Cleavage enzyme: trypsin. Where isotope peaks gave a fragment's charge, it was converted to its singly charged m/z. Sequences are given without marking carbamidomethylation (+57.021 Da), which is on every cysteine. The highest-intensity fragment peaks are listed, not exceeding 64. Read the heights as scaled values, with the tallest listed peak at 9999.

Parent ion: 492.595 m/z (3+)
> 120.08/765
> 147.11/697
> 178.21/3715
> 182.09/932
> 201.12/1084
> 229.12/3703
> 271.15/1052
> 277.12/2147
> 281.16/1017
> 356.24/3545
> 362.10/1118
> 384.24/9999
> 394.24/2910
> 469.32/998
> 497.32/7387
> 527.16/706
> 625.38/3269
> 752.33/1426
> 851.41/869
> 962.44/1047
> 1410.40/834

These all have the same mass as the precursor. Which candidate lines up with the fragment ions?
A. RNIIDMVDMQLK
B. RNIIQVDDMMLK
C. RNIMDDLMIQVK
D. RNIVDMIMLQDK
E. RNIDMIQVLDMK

B fits best.

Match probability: 99%
What each peak is: 147.11 [y1], 271.15 [b2], 356.24 [a3], 362.10 [int(DDM)], 384.24 [b3], 469.32 [a4], 497.32 [b4], 625.38 [b5], 752.33 [y6], 851.41 [y7], 962.44 [y8-NH3]